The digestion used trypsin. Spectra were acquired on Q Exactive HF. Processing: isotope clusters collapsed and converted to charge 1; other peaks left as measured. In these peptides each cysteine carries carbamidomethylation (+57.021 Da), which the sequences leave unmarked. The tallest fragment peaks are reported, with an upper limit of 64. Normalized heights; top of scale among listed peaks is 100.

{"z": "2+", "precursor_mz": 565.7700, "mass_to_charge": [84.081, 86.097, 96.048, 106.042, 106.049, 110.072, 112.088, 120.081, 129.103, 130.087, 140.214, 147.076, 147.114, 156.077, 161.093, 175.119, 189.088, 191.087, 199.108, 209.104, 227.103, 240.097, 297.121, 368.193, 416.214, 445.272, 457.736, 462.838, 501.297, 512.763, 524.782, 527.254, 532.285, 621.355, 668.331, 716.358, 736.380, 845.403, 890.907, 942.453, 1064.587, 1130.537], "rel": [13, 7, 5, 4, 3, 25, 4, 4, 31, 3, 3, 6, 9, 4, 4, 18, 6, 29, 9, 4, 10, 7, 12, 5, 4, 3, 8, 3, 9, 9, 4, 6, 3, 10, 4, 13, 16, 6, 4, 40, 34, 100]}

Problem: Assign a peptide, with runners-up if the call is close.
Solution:
* TSPEDGKPTAQ [0.99]

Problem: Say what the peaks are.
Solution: 84.081: imm. K-NH3, 147.076: y1, 161.093: a2, 189.088: b2, 416.214: y4, 716.358: y7, 845.403: y8, 942.453: y9, 1130.537: prec

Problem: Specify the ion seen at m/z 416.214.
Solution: The ion observed at m/z 416.214 is y4. It represents the last 4 residues (PTAQ), charge 1+.

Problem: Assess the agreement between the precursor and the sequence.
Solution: From the calculated m/z, 565.7698, an error of +0.3 ppm follows.